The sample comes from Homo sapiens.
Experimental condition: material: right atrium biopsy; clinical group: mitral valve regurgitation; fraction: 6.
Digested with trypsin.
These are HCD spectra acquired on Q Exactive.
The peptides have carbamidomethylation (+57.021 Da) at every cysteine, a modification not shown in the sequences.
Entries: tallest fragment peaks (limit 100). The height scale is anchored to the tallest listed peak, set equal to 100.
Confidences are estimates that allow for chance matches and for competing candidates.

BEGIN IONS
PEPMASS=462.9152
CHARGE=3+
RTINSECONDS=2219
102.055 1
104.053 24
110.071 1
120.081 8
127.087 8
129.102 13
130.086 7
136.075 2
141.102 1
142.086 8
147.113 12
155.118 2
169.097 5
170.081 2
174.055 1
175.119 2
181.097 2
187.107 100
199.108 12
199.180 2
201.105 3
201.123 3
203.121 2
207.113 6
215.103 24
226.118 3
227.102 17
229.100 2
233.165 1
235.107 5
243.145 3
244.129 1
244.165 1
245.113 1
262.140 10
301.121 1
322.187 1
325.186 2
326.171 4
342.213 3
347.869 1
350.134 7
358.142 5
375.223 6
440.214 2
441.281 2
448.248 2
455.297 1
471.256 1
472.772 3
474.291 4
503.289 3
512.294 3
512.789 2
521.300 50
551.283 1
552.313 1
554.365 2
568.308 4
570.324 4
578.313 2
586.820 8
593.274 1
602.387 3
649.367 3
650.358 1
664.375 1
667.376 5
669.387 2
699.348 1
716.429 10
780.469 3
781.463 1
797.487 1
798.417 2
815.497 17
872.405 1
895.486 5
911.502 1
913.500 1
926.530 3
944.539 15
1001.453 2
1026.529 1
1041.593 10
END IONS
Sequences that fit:
- DVMPEVNKVLDK - secure, 99%
Modified residues: none
Elemental formula: C60H103N15O20S
Mass error: +0.9 ppm
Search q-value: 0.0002
Protein match: Glucose-6-phosphate isomerase (GPI, P06744)
Location: 117-128
Observed mass: 1385.724 Da
Marked peaks: 147.113: y1, 262.140: y2, 375.223: y3, 474.291: y4, 602.387: y5, 716.429: y6, 815.497: y7, 944.539: y8, 472.772: y8(2+), 1041.593: y9, 521.300: y9(2+), 347.869: y9(3+), 586.820: y10(2+), 215.103: b2, 129.102: y1-H2O, 130.086: y1-NH3, 244.129: y2-H2O, 245.113: y2-NH3, 797.487: y7-H2O, 926.530: y8-H2O, 512.294: y9-H2O(2+), 512.789: y9-NH3(2+), 187.107: a2, 199.108: internal PE-CO, 201.105: internal MP-CO, 227.102: internal PE, 229.100: internal MP, 243.145: internal NK, 326.171: internal PEV, 342.213: internal VNK, 358.142: internal MPE, 440.214: internal PEVN, 441.281: internal VNKV, 455.297: internal NKVL, 471.256: internal EVNK, 568.308: internal PEVNK, 667.376: internal PEVNKV, 102.055: Imm-E, 104.053: Imm-M